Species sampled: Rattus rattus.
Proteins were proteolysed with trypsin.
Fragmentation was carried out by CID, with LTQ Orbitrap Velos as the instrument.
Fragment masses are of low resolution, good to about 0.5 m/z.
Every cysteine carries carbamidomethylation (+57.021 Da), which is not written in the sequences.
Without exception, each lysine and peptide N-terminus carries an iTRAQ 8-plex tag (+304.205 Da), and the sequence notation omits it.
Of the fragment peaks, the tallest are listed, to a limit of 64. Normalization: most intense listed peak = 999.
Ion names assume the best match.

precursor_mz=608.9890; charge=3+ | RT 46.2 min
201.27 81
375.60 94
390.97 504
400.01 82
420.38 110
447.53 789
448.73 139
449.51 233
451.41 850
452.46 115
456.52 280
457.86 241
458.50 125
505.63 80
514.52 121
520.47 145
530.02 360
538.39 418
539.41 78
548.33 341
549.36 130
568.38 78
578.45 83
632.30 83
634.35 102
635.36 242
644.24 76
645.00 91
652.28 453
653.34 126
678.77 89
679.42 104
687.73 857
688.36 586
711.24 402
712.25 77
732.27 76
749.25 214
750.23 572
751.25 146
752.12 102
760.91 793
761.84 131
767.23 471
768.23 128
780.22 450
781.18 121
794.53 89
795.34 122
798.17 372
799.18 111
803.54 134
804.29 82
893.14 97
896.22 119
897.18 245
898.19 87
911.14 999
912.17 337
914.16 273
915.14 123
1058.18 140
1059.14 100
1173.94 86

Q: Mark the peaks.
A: b10(2+) at 687.73, y1 at 451.41, y4 at 767.23, y3 at 652.28, y2 at 538.39, b4 at 711.24, b5 at 798.17, b7(2+) at 530.02, b3 at 548.33, b6(2+) at 456.52, b9-18(2+) or y3-17 at 635.36, y5(2+) at 457.86, y4-18 at 749.25, b3 isotope at 549.36, y4 isotope at 768.23, y3 isotope at 653.34, y6(2+) at 514.52, y1 isotope at 452.46, b5 isotope at 799.18, y3-18 at 634.35, b10-18(2+) at 678.77, b8-18(2+) at 578.45, b5(2+) at 400.01, y2 isotope at 539.41, b4 isotope at 712.25, b9(2+) at 644.24

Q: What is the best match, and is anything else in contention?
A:
1. DGAYSLFDNSK	0.99